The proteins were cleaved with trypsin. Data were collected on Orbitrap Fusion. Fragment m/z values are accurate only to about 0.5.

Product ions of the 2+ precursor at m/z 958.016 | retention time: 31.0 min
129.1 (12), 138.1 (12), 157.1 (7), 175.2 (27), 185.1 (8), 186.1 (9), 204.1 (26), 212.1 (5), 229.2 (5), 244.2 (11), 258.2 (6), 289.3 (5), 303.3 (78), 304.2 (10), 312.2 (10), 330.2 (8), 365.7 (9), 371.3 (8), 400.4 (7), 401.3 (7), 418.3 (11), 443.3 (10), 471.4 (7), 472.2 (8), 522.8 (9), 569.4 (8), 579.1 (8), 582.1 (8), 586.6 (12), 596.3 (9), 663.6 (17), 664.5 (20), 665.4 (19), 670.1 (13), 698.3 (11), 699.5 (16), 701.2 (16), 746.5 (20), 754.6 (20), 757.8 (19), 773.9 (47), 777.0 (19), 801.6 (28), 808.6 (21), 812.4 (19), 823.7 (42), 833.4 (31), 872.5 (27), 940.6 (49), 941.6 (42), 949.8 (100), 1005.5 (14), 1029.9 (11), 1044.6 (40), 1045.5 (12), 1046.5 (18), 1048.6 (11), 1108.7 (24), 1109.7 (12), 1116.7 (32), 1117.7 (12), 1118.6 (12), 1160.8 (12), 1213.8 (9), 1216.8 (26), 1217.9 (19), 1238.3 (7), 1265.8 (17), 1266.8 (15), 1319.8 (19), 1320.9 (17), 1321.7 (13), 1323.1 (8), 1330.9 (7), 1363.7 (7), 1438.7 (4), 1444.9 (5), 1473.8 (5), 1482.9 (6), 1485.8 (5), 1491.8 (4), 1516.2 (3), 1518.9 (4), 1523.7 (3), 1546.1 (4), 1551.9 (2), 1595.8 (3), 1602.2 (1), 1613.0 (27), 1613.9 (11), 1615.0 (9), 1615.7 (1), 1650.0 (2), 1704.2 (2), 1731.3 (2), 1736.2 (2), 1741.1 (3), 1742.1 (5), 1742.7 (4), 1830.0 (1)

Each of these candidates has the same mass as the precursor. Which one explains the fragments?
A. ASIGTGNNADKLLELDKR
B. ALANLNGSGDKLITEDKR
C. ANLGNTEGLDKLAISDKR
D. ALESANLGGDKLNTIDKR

D: ALESANLGGDKLNTIDKR. b and y ions matched: 8 for A, 10 for B, 10 for C and 17 for D.

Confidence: 95%
Runners-up: ALESANLGDGKLNTIDKR, 5%
Marked peaks for the first candidate: {"y1": 175.2, "b2": 185.1, "y2": 303.3, "y3-H2O": 400.4, "y3": 418.3, "b5": 472.2, "b6-NH3": 569.4, "b7": 699.5, "y6": 746.5, "y15^2": 801.6, "y11": 1216.8, "y11 13C": 1217.9, "b13-H2O": 1265.8, "b13-H2O 13C": 1266.8, "b16-NH3": 1595.8, "b16": 1613.0, "b16 13C": 1613.9, "b17": 1741.1}